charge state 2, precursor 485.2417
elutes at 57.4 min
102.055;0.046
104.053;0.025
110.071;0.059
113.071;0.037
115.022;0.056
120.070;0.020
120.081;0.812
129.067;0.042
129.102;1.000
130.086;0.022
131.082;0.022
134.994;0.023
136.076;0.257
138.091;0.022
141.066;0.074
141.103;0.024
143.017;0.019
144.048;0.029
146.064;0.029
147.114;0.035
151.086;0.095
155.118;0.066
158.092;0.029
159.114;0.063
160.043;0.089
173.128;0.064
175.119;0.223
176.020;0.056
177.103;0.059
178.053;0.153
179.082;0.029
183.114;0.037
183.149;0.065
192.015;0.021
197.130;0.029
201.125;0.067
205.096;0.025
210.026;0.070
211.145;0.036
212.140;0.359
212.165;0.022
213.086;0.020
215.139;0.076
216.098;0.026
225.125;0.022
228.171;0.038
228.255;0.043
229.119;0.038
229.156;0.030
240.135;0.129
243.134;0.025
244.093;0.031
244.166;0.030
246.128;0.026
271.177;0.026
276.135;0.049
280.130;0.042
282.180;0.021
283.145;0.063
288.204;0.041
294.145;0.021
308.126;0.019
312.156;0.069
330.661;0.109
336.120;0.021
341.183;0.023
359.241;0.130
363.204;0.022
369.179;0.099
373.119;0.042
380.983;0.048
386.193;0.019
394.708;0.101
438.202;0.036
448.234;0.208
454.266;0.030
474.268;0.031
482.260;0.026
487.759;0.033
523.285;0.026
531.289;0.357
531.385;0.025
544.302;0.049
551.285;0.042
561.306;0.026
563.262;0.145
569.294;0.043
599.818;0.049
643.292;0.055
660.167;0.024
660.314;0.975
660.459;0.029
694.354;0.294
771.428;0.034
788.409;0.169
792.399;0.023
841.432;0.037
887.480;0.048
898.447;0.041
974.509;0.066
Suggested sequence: AGFYGDALR [very strong, 99%]
Mods: none; Precursor error: -2.8 ppm; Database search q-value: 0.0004; Precursor neutral mass: 968.469 Da
Assigned peaks:
m/z 175.119: y1
m/z 288.204: y2
m/z 359.241: y3
m/z 474.268: y4
m/z 531.289: y5
m/z 694.354: y6
m/z 841.432: y7
m/z 898.447: y8
m/z 129.067: b2
m/z 276.135: b3
m/z 158.092: y1-17
m/z 271.177: y2-17
m/z 244.093: int(GDA)
m/z 336.120: int(YGD)
m/z 120.081: imm. F
m/z 136.076: imm. Y

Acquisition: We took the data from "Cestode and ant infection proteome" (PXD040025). The sample derives from Temnothorax nylanderi. Peptides were produced with trypsin as the protease. Spectra were recorded on Q Exactive HF using HCD fragmentation.